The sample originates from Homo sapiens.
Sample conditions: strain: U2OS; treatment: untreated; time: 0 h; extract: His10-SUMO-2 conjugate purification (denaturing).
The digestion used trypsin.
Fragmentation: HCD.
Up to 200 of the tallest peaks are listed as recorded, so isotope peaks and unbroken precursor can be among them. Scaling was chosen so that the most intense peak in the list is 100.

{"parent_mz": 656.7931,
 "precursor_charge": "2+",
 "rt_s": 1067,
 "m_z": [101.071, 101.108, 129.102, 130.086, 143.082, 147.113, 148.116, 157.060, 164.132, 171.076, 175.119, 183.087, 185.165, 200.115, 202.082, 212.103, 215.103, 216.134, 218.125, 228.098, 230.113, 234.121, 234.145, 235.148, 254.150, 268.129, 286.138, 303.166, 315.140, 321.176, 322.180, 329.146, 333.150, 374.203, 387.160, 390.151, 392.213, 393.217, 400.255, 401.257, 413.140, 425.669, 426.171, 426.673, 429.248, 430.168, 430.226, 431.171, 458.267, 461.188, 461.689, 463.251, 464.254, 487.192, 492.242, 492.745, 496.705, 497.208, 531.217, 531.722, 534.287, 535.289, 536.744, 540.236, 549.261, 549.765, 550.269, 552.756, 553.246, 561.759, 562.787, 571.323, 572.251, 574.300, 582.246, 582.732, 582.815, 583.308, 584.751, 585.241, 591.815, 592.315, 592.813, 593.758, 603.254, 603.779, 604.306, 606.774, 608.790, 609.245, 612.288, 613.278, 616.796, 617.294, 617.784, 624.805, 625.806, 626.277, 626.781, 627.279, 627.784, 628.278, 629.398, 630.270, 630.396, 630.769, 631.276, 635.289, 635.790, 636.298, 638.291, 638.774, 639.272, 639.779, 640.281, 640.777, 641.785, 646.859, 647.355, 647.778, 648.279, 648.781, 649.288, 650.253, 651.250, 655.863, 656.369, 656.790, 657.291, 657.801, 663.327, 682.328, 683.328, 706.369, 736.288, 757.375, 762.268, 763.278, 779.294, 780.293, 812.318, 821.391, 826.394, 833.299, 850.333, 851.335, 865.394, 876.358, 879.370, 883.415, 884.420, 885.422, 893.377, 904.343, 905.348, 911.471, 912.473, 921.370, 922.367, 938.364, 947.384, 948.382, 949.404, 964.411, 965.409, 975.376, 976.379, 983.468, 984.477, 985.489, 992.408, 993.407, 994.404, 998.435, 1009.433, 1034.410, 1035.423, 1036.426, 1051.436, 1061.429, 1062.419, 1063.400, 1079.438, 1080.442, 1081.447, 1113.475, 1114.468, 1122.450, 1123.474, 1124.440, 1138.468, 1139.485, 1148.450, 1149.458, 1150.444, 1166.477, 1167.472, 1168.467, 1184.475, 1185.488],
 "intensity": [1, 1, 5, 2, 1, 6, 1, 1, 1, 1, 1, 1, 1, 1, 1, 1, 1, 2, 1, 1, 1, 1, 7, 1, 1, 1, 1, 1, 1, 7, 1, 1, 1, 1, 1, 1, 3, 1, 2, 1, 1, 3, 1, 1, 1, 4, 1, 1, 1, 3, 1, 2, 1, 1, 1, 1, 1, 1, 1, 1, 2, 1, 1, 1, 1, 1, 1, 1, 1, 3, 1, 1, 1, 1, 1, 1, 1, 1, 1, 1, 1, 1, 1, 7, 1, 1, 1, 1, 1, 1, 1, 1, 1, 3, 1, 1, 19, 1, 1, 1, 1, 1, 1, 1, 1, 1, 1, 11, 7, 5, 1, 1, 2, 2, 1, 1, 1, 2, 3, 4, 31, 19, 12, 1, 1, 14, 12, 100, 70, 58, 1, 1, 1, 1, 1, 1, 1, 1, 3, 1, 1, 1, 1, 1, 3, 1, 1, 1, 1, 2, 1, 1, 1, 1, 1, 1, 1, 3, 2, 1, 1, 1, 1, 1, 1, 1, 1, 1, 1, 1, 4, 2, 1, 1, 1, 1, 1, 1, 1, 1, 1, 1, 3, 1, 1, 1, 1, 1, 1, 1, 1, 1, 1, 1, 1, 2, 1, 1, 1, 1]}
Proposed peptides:
- (+43.01)-RDDGYEAAASSK, 0.99
PTMs: carbamylation on the N-terminus; Chemical formula: C52H81N17O23; Calculated monoisotopic mass: 1311.5691 Da; Explained intensity: 64%; Bonds covered: 11 of 11; Protein's organism: Homo sapiens
Identified fragments: 147.113 = y1 | 234.145 = y2 | 321.176 = y3 | 392.213 = y4 | 463.251 = y5 | 534.287 = y6 | 663.327 = y7 | 826.394 = y8 | 883.415 = y9 | 998.435 = y10 | 1113.475 = y11 | 200.115 = b1 | 315.140 = b2 | 430.168 = b3 | 487.192 = b4 | 650.253 = b5 | 779.294 = b6 | 390.151 = b6++ | 850.333 = b7 | 425.669 = b7++ | 921.370 = b8 | 461.188 = b8++ | 992.408 = b9 | 496.705 = b9++ | 1079.438 = b10 | 1166.477 = b11 | 129.102 = y1-H2O | 130.086 = y1-NH3 | 216.134 = y2-H2O | 303.166 = y3-H2O | 374.203 = y4-H2O | 413.140 = b3-NH3 | 762.268 = b6-NH3 | 833.299 = b7-NH3 | 904.343 = b8-NH3 | 975.376 = b9-NH3 | 1061.429 = b10-H2O | 1062.419 = b10-NH3 | 531.217 = b10-H2O++ | 1148.450 = b11-H2O | 893.377 = a8 | 964.411 = a9 | 1051.436 = a10 | 1138.468 = a11 | 648.279 = prec-NH3++ | 656.790 = prec++ | 143.082 = int AA | 212.103 = int AAS-H2O | 230.113 = int AAS | 101.108 = Imm-K | 148.116 = y1 M+1 | 235.148 = y2 M+1 | 322.180 = y3 M+1 | 393.217 = y4 M+1 | 426.171 = b7++ M+1 | 426.673 = b7++ M+2 | 431.171 = b3 M+1 | 461.689 = b8++ M+1 | 464.254 = y5 M+1 | 497.208 = b9++ M+1 | 531.722 = b10-H2O++ M+1 | 535.289 = y6 M+1 | 648.781 = prec-NH3++ M+1 | 649.288 = prec-NH3++ M+2 | 657.291 = prec++ M+1 | 763.278 = b6-NH3 M+1 | 780.293 = b6 M+1 | 851.335 = b7 M+1 | 884.420 = y9 M+1 | 885.422 = y9 M+2 | 905.348 = b8-NH3 M+1 | 922.367 = b8 M+1 | 965.409 = a9 M+1 | 976.379 = b9-NH3 M+1 | 993.407 = b9 M+1 | 994.404 = b9 M+2 | 1080.442 = b10 M+1 | 1081.447 = b10 M+2 | 1167.472 = b11 M+1 | 1168.467 = b11 M+2